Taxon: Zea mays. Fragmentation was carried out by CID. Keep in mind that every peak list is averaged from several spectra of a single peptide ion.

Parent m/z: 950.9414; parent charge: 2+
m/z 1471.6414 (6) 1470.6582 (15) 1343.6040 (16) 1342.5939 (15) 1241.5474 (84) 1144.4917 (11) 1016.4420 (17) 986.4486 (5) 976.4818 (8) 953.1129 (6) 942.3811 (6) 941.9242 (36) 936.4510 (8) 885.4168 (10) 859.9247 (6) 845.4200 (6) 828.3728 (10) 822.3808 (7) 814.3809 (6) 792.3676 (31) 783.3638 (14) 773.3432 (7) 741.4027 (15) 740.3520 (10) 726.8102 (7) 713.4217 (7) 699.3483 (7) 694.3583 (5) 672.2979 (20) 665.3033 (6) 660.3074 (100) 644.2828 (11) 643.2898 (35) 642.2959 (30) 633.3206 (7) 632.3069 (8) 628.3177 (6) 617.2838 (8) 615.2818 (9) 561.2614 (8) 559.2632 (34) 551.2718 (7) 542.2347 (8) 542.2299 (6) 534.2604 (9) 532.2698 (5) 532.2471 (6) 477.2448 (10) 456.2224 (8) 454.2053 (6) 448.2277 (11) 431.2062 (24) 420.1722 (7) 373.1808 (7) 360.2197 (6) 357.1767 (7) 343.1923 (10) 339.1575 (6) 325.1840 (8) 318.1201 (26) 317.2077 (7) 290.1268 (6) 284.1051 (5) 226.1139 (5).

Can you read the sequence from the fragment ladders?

The precursor has m/z 950.9414 and charge 2+, which gives a neutral mass of 1899.868 Da.

Take water plus a proton (19.018) as the start and read the y series from the C-terminus:
y? 317.2077: +298.1899 = a gap, left open
y? 477.2448: +160.0371 = tentatively C + G, order unknown
y? 534.2604: +57.0156 = G
y? 665.3033: +131.0429 = M
y? 828.3728: +163.0695 = Y
y? 1016.4420: +188.0692 = tentatively G + M, or S + T, order unknown
y? 1144.4917: +128.0497 = tentatively Q, or A + G, order unknown
y? 1241.5474: +97.0557 = P
y? 1342.5939: +101.0465 = T
y? 1470.6582: +128.0643 = Q
Remainder from the last y ion to MH+: 430.22 = a gap, left open

Stepping through the b ions from the N-terminus, beginning from a proton (1.007):
b2 318.1201: +317.1128 = tentatively M + W, order unknown
b3 431.2062: +113.0861 = L/I
b4 559.2632: +128.0570 = Q
b5 660.3074: +101.0442 = T
b7 814.3809: +154.0735 = tentatively G + P, order unknown
b8 885.4168: +71.0359 = A
b9 986.4486: +101.0318 = T

The complement of y 1144.4917 lies 56.99 from b 814.3809: G
The complement of y 828.3728 lies 87.06 from b 986.4486: S

Together the steps give [317.1128]LQTPGATSYMG[160.0371][298.1899], with each open stretch written as its mass. L stands for leucine or isoleucine, which have the same mass.

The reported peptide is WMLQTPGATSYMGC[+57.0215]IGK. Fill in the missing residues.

317.1128 = WM (calculated 317.120)
160.0371 = C[+57.0215] (calculated 160.031)
298.1899 = IGK (calculated 298.200)
The whole peptide comes to 1899.868 Da, against 1899.868 measured.

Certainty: 99%
Fragment assignments: 317.2077 -> y(3) +IGK, 477.2448 -> y(4) +C[+57.0215], 534.2604 -> y(5) +G, 665.3033 -> y(6) +M, 828.3728 -> y(7) +Y, 1016.4420 -> y(9) +TS, 1144.4917 -> y(11) +GA, 1241.5474 -> y(12) +P, 1342.5939 -> y(13) +T, 1470.6582 -> y(14) +Q, 792.3676 -> y(15)^2 +L, 318.1201 -> b(2) +WM, 431.2062 -> b(3) +L, 559.2632 -> b(4) +Q, 660.3074 -> b(5) +T, 814.3809 -> b(7) +PG, 885.4168 -> b(8) +A, 986.4486 -> b(9) +T, 726.8102 -> y(14)-H2O^2, 783.3638 -> y(15)-H2O^2, 542.2347 -> b(4)-NH3, 642.2959 -> b(5)-H2O, 643.2898 -> b(5)-NH3, 290.1268 -> a(2), 632.3069 -> a(5), 941.9242 -> precursor-H2O^2, 226.1139 -> int. PGA, 325.1840 -> int. LQT-H2O, 343.1923 -> int. LQT, 373.1808 -> int. MLQ, 633.3206 -> a(5) isotope, 644.2828 -> b(5)-NH3 isotope, 1343.6040 -> y(13) isotope, 1471.6414 -> y(14) isotope